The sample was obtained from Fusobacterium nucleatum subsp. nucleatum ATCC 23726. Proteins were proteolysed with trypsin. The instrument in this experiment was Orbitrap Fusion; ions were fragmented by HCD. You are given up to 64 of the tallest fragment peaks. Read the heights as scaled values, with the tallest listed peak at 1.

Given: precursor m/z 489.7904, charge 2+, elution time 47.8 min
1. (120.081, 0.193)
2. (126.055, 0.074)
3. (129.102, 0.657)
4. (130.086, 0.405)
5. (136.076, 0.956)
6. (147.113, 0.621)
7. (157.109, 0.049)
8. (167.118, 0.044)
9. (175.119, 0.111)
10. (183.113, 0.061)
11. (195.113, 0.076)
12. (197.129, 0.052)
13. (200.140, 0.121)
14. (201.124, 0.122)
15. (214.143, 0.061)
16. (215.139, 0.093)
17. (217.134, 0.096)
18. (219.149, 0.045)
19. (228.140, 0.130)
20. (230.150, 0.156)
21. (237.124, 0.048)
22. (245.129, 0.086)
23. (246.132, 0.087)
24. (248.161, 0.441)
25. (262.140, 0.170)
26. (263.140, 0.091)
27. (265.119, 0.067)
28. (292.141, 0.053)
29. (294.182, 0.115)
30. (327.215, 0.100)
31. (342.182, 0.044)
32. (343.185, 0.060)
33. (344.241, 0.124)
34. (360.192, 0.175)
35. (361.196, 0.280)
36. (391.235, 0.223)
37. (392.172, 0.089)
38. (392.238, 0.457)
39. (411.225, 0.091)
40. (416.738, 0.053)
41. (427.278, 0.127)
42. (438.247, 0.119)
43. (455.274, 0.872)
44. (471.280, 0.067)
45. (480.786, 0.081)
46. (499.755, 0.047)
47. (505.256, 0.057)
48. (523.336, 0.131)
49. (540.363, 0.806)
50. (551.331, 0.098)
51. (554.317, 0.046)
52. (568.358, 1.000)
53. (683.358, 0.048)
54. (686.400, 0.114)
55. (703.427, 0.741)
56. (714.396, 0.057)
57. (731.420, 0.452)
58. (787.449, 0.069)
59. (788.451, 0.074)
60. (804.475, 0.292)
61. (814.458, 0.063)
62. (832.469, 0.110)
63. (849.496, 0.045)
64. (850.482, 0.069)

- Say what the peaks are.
  y1 +K (147.113), y2 +T (248.161), y3 +Y (411.225), b3 +RGL (327.215), b4 +Q (455.274), b4^2 (228.140), b5 +L (568.358), b6 +Y (731.420), b7 +T (832.469), b7^2 (416.738), y1-H2O (129.102), y1-NH3 (130.086), y2-H2O (230.150), b4-NH3 (438.247), b5-NH3 (551.331), b6-NH3 (714.396), b7-H2O (814.458), a4 (427.278), a5 (540.363), a6 (703.427), a7 (804.475), prec-H2O^2 (480.786), internal YT-CO (237.124), internal YT (265.119), immonium Y (136.076)

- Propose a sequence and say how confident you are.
  RGLQLYTK
Chance of being right: 0.99
Runners-up: none close